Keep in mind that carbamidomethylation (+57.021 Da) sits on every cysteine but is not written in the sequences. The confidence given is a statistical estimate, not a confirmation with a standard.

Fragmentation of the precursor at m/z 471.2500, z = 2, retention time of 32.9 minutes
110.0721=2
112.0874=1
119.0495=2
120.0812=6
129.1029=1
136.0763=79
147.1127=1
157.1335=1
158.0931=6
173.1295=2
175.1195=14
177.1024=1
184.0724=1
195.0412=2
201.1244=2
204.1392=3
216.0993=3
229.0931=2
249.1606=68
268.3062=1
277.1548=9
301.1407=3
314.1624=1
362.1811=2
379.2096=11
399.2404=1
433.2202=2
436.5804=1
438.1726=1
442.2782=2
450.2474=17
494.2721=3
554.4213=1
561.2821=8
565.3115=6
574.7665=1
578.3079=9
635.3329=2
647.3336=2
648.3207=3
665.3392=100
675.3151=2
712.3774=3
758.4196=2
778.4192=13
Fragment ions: 665.3392 [y6], 136.0763 [imm. Y], 249.1606 [a2], 450.2474 [y4], 175.1195 [y1], 778.4192 [y7], 379.2096 [y3], 578.3079 [y5], 277.1548 [b2], 561.2821 [y5-NH3], 158.0931 [y1-NH3], 120.0812 [imm. F], 216.0993 [internal SQ], 362.1811 [y3-NH3], 201.1244 [internal LS], 433.2202 [y4-NH3], 647.3336 [y6-H2O], 173.1295 [internal LS-CO], 112.0874 [imm. R-NH3]
Possible sequences: {"YLSQAGFR": 0.90}
Molecular formula: C43H64N12O12 | Bonds covered: 6 of 7 | Protein match: tRNA (guanine(27)-N(2))-dimethyltransferase (TRMT1L, Q7Z2T5)

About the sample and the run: Species: Homo sapiens. Fragmentation was carried out by HCD.